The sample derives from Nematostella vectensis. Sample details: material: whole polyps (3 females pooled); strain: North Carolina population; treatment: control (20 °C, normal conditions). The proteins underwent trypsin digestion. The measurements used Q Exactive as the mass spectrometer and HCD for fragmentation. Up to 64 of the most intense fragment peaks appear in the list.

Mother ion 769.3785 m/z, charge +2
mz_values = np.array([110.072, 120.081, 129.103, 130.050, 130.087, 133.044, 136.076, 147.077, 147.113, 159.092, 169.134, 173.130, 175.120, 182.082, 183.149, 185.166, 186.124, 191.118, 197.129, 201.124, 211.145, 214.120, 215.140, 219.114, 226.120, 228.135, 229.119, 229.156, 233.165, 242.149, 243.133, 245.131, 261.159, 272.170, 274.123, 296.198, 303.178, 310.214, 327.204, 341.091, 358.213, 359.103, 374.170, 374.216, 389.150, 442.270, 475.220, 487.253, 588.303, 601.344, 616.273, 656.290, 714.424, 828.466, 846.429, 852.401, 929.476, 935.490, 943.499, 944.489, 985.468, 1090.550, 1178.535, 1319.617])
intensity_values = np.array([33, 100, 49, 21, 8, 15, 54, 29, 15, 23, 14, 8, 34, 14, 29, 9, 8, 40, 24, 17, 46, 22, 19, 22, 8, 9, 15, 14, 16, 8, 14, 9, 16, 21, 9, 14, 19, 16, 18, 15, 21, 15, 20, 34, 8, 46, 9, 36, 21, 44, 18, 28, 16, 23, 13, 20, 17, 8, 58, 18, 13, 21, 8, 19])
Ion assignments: 175.120 [y1 +R]; 303.178 [y2 +Q]; 374.216 [y3 +A]; 601.344 [y5 +NL]; 714.424 [y6 +I]; 828.466 [y7 +N]; 943.499 [y8 +D]; 1090.550 [y9 +F]; 1319.617 [y11 +DN]; 219.114 [b2 +AF]; 191.118 [a2]; 120.081 [F immonium]
Shortlist:
- AFDNFDNINLAQR, 0.99
Elemental formula: C67H100N20O22
Theoretical neutral mass: 1536.7321 Da
Bonds covered: 9 of 12
From protein: Clathrin heavy chain (NEMVEDRAFT_v1g163153, A7RVC0)
Location: 1487-1499
Protein's organism: Nematostella vectensis
Precursor neutral mass: 1536.742 Da
Specificity: one end was not made by the enzyme